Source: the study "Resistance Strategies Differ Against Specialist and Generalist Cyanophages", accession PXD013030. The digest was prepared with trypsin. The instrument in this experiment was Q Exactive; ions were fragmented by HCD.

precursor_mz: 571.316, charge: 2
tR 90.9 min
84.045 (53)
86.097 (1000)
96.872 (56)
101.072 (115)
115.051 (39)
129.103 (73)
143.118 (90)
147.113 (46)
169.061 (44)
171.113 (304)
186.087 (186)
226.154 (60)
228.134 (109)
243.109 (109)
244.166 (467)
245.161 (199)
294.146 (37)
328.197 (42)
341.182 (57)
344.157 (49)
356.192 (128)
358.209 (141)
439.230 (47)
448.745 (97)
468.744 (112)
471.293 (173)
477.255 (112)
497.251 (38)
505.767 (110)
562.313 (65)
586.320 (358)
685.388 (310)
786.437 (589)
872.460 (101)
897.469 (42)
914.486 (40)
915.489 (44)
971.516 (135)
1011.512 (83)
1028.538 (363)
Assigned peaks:
147.113	y1+
244.166	y2+
358.209	y3+
471.293	y4+
586.320	y5+
685.388	y6+
786.437	y7+
914.486	y8+
971.516	y9+
1028.538	y10+
171.113	b2+
228.134	b3+
356.192	b4+
129.103	y1-H2O+
226.154	y2-H2O+
341.182	y3-NH3+
897.469	y8-NH3+
448.745	y8-H2O++
477.255	y9-H2O++
1011.512	y10-NH3+
505.767	y10-H2O++
439.230	b5-H2O+
143.118	a2+
328.197	a4+
562.313	parent-H2O++
115.051	internal GG
186.087	internal GQ
243.109	internal GGQ
344.157	internal GGQT
84.045	immonium Q-NH3
86.097	immonium L/I
101.072	immonium Q
915.489	y8+ 13C
Suggested sequence: LGGQTVDLNPK (0.99)
Modified residues: none
Molecular formula: C49H84N14O17
Calculated monoisotopic mass: 1140.6139 Da
Share of listed intensity explained: 91%
Bonds covered: 10 of 10
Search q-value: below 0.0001